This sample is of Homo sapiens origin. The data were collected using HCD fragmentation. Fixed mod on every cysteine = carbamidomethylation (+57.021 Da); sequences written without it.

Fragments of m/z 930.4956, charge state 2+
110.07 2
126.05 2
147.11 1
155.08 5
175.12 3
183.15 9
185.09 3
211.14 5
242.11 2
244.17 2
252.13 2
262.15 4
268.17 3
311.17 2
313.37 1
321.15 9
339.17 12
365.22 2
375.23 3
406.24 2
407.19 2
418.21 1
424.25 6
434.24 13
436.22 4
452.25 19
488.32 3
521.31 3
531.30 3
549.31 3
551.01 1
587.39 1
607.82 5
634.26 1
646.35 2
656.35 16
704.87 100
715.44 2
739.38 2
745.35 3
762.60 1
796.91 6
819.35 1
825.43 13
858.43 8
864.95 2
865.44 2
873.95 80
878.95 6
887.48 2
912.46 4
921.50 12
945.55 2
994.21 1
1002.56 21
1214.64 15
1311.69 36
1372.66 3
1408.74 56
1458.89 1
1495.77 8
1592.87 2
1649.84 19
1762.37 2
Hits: {"LPGPSPPPDGTEQVIISR": "confident, 99%"}
Modified residues: none; Theoretical neutral mass: 1858.9789 Da; Explained intensity: 91%; Bonds covered: 14 of 17; Source protein: Protein Niban 1 (NIBAN1, Q9BZQ8); Observed mass: 1858.977 Da; Order not shown by the fragments: P8-D9, G10-E12
Labelled peaks: 175.12 -> y1, 262.15 -> y2, 375.23 -> y3, 488.32 -> y4, 587.39 -> y5, 715.44 -> y6, 1002.56 -> y9, 1214.64 -> y11, 607.82 -> y11 2+, 1311.69 -> y12, 656.35 -> y12 2+, 1408.74 -> y13, 704.87 -> y13 2+, 1495.77 -> y14, 796.91 -> y15 2+, 1649.84 -> y16, 825.43 -> y16 2+, 873.95 -> y17 2+, 211.14 -> b2, 268.17 -> b3, 365.22 -> b4, 452.25 -> b5, 549.31 -> b6, 646.35 -> b7, 858.43 -> b9, 1372.66 -> b14, 739.38 -> y14-H2O 2+, 864.95 -> y17-H2O 2+, 865.44 -> y17-NH3 2+, 434.24 -> b5-H2O, 531.30 -> b6-H2O, 183.15 -> a2, 424.25 -> a5, 521.31 -> a6, 921.50 -> parent-H2O 2+, 155.08 -> internal PG, 185.09 -> internal PS, 242.11 -> internal GPS, 252.13 -> internal PGP, 339.17 -> internal PGPS, 436.22 -> internal PGPSP